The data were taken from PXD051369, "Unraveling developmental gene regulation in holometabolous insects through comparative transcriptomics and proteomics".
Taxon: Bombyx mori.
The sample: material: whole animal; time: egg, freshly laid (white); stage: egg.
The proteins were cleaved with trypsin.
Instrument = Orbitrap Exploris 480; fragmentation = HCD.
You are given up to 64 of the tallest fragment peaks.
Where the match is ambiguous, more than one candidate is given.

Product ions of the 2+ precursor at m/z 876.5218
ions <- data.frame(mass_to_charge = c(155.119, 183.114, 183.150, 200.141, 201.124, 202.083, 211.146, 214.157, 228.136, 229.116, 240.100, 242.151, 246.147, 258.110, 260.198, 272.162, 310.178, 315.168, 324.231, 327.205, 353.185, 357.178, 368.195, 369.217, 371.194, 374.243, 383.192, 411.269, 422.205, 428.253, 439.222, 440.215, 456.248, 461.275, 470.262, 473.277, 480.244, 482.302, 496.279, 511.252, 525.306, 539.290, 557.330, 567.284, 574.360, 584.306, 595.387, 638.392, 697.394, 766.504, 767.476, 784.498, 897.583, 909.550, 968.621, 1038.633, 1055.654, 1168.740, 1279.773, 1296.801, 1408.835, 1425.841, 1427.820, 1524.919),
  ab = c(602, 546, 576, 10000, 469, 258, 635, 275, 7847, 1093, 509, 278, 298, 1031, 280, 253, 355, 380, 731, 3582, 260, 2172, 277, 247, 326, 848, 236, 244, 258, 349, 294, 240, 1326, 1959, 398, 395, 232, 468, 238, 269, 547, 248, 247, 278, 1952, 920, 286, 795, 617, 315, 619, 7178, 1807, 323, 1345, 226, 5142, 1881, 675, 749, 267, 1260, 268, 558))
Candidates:
1. NIVEQISALPILSNLK	very strong
PTMs: none
Theoretical neutral mass: 1751.0193 Da
Explained intensity: 91%
Backbone bonds with an ion: 12 of 15
Neutral mass: 1751.029 Da
Order taken from the database: N1-I2, P10-I11, L15-K16
Explained peaks:
y2	260.198
y3	374.243
y4	461.275
y5	574.360
y7	784.498
y8	897.583
y9	968.621
y10	1055.654
y11	1168.740
y12	1296.801
y13	1425.841
y14	1524.919
b2	228.136
b3	327.205
b4	456.248
b5	584.306
b6	697.394
y5-NH3	557.330
y7-NH3	767.476
y10-NH3	1038.633
y12-NH3	1279.773
b3-NH3	310.178
b4-NH3	439.222
b5-NH3	567.284
a2	200.141
a4	428.253
internal IS-H2O	183.114
internal LP-CO	183.150
internal IS	201.124
internal SN	202.083
internal LP	211.146
internal QI-CO	214.157
internal EQ-H2O	240.100
internal QI	242.151
internal EQ	258.110
internal ISA	272.162
internal LSN	315.168
internal LPI	324.231
internal EQI-H2O	353.185
internal VEQ	357.178
internal SALP	369.217
internal EQI	371.194
internal IVEQ	470.262
internal PILSN	525.306
internal PILSNL	638.392